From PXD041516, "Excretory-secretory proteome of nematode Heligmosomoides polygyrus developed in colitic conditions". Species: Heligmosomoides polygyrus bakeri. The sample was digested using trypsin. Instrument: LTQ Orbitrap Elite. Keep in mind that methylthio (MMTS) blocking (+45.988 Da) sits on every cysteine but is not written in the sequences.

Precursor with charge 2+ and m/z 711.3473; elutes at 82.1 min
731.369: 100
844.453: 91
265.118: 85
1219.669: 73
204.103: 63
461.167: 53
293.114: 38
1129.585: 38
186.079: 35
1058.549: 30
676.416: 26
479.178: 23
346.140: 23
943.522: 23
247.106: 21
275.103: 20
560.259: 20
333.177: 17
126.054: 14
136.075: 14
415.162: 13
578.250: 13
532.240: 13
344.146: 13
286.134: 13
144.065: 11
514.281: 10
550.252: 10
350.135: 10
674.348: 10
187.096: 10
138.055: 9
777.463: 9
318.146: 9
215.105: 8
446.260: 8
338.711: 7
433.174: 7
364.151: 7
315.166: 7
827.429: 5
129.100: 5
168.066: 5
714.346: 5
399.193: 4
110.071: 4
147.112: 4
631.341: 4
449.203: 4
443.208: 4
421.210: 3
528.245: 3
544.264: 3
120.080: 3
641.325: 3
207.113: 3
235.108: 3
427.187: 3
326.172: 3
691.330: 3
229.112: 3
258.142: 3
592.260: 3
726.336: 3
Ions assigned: 731.369 = y_7, 844.453 = y_8, 265.118 = a_2, 461.167 = b_4-H2O, 293.114 = b_2, 1129.585 = y_11, 1058.549 = y_10, 479.178 = b_4, 346.140 = b_3-H2O, 943.522 = y_9, 275.103 = b_2-H2O, 333.177 = y_3, 136.075 = Imm-Y, 578.250 = b_5, 550.252 = a_5, 350.135 = YAD internal, 674.348 = y_6, 215.105 = DV internal, 446.260 = y_4, 364.151 = b_3, 315.166 = y_3-H2O, 827.429 = y_8-NH3, 714.346 = y_7-NH3, 147.112 = y_1, 449.203 = YADV internal, 207.113 = YA-CO internal, 235.108 = YA internal, 691.330 = b_6
Best hit: EYADVLGNNLEGK (prob. 0.99)
Modified residues: none | Calculated mass: 1420.6834 Da | Error: -2.4 ppm | Measured neutral mass: 1420.680 Da